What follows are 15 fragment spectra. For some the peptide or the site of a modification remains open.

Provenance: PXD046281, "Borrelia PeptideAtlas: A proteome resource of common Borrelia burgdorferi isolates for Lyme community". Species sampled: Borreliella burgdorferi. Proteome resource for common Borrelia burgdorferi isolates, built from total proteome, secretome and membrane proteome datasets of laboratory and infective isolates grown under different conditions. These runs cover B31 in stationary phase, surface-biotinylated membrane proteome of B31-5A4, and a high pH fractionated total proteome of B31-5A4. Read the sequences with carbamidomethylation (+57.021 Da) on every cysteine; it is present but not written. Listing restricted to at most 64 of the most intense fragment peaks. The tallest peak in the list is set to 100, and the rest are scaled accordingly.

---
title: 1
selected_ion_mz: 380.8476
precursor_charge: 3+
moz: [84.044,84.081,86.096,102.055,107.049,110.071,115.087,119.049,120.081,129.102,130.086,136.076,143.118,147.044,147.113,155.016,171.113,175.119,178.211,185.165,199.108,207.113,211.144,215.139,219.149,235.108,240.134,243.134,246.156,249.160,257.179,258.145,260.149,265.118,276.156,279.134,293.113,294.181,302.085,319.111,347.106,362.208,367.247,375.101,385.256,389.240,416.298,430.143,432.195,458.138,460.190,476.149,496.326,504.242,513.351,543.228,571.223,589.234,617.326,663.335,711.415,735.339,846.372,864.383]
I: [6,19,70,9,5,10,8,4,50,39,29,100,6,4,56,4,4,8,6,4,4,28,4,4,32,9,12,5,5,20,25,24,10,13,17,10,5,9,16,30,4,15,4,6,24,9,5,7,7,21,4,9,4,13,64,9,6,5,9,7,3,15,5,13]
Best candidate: unknown

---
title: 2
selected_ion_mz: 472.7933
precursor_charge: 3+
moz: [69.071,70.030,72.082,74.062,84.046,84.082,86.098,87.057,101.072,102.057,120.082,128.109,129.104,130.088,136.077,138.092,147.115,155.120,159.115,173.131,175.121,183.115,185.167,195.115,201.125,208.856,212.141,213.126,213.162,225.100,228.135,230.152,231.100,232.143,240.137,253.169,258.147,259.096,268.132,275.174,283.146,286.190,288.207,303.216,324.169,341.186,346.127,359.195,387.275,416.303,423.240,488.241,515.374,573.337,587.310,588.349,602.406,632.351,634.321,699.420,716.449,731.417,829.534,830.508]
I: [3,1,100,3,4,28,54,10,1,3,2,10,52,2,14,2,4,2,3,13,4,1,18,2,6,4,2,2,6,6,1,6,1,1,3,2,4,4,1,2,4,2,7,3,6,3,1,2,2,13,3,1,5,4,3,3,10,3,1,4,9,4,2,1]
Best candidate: unassigned

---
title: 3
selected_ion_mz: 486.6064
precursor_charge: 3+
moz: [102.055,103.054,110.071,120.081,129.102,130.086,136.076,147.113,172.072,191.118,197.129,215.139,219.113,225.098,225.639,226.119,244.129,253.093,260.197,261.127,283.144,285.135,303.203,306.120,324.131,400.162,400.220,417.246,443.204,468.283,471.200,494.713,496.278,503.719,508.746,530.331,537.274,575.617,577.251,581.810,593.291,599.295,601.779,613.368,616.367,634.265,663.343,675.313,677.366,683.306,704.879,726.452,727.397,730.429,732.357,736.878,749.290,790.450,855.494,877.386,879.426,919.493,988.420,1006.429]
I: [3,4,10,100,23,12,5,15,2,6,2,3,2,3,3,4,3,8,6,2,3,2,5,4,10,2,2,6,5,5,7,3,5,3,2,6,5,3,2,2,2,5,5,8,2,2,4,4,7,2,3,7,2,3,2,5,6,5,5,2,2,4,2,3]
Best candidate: KDLQKINLY(+79.97)IK isolated at M+2 (confidence 80%) / KDLQKIN(+0.98)LY(+79.97)IK isolated at M+1 (confidence 15%)
Ion assignments, taking the likeliest candidate: 129.102 y1-H2O, 130.086 y1-NH3, 136.076 Y immonium, 147.113 y1, 226.119 b2-H2O, 244.129 b2, 260.197 y2, 468.283 b8-H2O++, 613.368 b5, 726.452 b6

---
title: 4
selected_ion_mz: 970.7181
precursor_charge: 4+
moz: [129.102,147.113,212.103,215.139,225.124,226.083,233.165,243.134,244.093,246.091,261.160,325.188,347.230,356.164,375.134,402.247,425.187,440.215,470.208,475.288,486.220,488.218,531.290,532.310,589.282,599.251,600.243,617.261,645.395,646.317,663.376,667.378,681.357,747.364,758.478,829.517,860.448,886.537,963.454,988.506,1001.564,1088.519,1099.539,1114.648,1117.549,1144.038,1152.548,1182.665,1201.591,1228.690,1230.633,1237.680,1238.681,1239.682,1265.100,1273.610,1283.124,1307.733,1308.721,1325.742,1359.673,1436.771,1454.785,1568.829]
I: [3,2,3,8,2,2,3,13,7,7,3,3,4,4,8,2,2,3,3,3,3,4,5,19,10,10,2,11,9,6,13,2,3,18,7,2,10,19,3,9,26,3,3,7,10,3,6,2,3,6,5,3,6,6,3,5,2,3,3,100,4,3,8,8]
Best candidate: unidentified

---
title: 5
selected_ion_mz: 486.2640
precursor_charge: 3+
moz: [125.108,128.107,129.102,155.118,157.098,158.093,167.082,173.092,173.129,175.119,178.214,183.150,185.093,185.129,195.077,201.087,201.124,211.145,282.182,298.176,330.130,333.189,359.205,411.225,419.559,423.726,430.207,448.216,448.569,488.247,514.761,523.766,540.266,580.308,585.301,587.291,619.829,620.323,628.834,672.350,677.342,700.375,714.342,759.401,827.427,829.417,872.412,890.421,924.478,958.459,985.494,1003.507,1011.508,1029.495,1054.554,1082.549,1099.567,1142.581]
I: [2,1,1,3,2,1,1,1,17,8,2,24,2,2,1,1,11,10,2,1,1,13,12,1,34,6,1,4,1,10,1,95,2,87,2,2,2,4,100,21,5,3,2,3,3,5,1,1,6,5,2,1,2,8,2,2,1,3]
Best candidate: none found

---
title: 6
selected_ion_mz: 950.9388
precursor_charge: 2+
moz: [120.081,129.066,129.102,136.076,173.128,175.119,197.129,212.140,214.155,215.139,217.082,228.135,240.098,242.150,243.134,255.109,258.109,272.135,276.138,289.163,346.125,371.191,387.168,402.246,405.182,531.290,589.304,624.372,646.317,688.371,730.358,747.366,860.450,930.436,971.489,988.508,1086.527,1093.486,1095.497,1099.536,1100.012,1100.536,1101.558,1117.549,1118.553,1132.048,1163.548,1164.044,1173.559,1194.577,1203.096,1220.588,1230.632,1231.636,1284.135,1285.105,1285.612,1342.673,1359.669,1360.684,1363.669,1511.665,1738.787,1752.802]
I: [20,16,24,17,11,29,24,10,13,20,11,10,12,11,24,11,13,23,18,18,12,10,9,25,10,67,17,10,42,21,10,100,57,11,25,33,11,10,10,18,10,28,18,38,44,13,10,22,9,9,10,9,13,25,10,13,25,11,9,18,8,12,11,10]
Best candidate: KEY(+79.97)LEGLDLNN(+0.98)EINR (confidence 98%)
Ion assignments: 136.076 Y immonium, 175.119 y1, 272.135 y2-NH3, 289.163 y2, 402.246 y3, 531.290 y4, 646.317 y5, 1101.558 y9

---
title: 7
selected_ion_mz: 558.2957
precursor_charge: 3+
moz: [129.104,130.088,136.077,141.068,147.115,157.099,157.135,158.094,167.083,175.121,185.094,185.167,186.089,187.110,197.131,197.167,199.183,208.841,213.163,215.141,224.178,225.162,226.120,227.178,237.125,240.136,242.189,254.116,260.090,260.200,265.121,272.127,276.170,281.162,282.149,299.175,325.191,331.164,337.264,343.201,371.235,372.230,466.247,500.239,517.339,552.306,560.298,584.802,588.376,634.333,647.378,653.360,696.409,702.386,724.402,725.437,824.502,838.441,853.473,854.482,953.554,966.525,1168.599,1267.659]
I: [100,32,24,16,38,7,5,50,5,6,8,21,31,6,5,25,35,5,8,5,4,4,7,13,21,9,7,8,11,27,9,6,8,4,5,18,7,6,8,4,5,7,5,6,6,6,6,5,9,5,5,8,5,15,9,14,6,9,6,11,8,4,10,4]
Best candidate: none found

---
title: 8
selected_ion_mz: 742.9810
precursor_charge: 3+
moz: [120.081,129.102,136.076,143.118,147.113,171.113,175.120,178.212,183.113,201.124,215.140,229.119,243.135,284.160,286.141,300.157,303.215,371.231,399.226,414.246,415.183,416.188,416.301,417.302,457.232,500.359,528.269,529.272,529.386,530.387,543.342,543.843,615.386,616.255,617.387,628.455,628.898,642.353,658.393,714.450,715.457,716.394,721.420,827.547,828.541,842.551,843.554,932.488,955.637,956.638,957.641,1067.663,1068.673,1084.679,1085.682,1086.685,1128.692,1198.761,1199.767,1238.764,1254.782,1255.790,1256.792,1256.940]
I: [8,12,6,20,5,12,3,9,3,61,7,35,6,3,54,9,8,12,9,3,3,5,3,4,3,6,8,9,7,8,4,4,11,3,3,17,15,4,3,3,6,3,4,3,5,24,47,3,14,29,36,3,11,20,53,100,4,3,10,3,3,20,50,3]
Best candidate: no reliable match

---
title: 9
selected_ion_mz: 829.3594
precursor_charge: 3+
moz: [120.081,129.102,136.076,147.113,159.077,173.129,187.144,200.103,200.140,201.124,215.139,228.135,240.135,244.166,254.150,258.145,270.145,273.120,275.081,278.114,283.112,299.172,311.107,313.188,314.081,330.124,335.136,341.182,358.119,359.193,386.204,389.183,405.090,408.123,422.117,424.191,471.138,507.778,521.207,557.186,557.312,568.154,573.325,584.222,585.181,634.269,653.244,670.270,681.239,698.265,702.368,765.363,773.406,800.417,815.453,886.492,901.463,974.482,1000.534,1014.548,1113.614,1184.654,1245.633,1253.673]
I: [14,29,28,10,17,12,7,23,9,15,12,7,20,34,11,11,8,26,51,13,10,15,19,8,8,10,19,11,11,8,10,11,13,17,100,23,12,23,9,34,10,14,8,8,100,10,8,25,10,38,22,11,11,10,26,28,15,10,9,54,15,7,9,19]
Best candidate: no peptide assigned

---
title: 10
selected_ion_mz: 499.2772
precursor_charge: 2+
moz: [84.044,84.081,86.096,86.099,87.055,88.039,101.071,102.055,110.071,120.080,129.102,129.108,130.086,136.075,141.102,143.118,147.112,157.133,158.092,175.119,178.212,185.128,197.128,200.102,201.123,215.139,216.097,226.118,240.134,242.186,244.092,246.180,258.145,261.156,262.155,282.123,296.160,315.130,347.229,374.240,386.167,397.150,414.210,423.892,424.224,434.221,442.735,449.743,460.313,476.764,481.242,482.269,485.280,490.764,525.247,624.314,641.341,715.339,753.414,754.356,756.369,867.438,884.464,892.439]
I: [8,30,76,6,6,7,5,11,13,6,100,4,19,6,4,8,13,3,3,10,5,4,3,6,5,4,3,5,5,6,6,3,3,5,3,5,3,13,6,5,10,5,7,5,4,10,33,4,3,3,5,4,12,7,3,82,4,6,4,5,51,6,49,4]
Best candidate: IKKSS(+79.97)NIK (confidence 45%) / IKKS(+79.97)SNIK (confidence 45%)
Ion assignments, taking the likeliest candidate: 84.081 K-NH3 immonium, 86.096 L/I immonium, 87.055 N immonium, 129.102 y1-H2O, 130.086 y1-NH3, 147.112 y1, 242.186 b2, 374.240 y3, 434.221 y7-NH3++, 442.735 y7++, 490.764 prec-NH3++, 624.314 b5, 756.369 y6, 867.438 y7-NH3, 884.464 y7

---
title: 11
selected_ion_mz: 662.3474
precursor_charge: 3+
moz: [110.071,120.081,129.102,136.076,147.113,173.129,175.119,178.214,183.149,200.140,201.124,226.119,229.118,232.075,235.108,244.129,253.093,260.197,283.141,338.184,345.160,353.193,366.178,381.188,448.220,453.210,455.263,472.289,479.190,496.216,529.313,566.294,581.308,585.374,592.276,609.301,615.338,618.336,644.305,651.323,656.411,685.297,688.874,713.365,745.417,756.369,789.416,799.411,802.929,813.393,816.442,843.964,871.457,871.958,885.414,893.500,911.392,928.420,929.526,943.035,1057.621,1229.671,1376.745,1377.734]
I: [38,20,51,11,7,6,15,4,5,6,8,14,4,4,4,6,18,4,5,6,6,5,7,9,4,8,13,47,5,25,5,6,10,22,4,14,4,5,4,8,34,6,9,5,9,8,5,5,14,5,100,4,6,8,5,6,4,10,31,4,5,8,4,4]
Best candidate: none found

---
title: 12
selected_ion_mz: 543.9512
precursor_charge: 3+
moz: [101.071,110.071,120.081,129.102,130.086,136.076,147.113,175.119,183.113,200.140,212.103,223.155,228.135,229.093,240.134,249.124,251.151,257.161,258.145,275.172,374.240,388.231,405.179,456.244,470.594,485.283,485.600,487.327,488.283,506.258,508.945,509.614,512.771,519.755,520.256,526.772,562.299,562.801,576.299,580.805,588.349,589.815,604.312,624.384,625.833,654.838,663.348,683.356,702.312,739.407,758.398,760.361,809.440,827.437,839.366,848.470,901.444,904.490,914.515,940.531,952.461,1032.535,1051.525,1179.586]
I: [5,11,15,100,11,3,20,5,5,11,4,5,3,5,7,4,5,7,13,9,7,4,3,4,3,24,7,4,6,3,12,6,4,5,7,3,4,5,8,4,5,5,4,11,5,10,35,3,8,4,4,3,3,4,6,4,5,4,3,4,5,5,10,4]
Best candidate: unidentified

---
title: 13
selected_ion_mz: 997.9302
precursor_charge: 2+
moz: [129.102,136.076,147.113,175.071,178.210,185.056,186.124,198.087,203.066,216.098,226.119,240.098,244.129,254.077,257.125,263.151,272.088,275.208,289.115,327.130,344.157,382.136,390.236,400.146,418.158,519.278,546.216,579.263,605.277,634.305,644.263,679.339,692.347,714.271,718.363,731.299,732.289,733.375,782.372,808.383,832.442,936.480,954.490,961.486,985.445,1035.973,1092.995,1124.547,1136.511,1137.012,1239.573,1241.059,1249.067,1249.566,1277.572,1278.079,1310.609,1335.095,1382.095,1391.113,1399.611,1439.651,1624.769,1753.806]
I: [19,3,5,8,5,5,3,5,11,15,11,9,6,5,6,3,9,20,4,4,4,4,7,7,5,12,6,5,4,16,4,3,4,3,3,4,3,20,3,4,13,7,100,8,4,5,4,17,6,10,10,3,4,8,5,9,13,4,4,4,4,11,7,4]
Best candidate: unidentified

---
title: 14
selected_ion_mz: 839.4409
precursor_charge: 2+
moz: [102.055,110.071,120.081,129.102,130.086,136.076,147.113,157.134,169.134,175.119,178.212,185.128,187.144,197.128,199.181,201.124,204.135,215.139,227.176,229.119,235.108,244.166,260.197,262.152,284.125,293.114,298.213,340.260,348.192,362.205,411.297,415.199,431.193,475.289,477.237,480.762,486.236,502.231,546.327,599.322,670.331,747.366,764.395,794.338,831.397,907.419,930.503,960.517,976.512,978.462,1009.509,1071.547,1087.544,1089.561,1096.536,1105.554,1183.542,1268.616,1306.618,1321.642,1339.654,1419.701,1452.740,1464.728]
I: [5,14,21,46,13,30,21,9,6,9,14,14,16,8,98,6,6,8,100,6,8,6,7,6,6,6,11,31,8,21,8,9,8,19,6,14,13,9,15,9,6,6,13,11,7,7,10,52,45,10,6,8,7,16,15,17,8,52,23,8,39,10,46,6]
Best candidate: no peptide assigned

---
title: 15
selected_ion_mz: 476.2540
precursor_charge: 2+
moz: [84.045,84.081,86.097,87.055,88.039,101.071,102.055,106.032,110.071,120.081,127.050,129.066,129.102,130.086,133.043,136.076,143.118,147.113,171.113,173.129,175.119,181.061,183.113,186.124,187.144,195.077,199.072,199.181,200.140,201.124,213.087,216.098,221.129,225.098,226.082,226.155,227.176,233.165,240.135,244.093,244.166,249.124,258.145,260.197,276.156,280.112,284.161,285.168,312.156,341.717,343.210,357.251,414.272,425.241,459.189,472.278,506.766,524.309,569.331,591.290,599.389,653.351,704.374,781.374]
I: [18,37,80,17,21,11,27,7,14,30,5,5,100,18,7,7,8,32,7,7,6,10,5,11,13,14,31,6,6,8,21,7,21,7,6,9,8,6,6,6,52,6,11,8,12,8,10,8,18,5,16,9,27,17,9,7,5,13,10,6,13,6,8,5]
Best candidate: KGEIS(+79.97)IPK (confidence 99%)
Ion assignments: 84.045 E-H2O immonium, 84.081 K-NH3 immonium, 86.097 L/I immonium, 102.055 E immonium, 129.102 y1-H2O, 130.086 y1-NH3, 147.113 y1, 186.124 b2, 226.155 y2-H2O, 244.166 y2, 357.251 y3